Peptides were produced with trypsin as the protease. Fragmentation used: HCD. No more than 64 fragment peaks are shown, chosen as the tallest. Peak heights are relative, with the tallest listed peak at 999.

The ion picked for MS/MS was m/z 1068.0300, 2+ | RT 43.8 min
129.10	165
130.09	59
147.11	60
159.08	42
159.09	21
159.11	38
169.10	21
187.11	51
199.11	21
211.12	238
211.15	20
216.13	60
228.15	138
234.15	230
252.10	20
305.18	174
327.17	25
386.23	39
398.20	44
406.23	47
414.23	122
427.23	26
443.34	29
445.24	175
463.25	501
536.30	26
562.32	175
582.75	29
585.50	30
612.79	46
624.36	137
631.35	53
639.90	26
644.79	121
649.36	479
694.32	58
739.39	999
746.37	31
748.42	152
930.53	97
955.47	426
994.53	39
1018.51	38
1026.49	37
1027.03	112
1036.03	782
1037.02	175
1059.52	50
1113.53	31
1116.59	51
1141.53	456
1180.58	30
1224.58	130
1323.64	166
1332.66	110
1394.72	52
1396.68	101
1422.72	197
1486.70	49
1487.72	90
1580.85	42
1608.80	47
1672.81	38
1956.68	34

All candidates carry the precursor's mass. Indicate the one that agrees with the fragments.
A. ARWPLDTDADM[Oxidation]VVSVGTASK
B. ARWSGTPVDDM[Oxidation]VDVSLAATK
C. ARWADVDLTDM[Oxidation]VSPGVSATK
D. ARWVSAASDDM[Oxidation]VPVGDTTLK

Option A. Matched b and y ions per candidate: 22 for A, 3 for B, 5 for C and 3 for D.

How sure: very strong, 99%
Interpreted peaks: 129.10 -> y(1)-H2O; 130.09 -> y(1)-NH3; 147.11 -> y(1); 159.08 -> GT internal; 159.09 -> Imm-W; 159.11 -> VS-CO internal; 169.10 -> VS-H2O internal; 187.11 -> VS internal; 211.12 -> b(2)-NH3; 211.15 -> PL internal; 216.13 -> y(2)-H2O; 228.15 -> b(2); 234.15 -> y(2); 305.18 -> y(3); 386.23 -> a(3); 406.23 -> y(4); 414.23 -> b(3); 445.24 -> y(5)-H2O; 463.25 -> y(5); 562.32 -> y(6); 624.36 -> b(5); 631.35 -> y(7)-H2O; 644.79 -> b(11)++; 649.36 -> y(7); 694.32 -> b(12)++; 739.39 -> b(6); 748.42 -> y(8); 930.53 -> y(10)-CH4SO; 955.47 -> b(8); 994.53 -> y(10); 1026.49 -> b(9); 1036.03 -> p-CH4SO++; 1059.52 -> p-NH3++; 1116.59 -> y(12)-CH4SO; 1141.53 -> b(10); 1180.58 -> y(12); 1224.58 -> b(11)-CH4SO; 1323.64 -> b(12)-CH4SO; 1396.68 -> y(14); 1486.70 -> b(13); 1608.80 -> b(15)-CH4SO; 1672.81 -> b(15)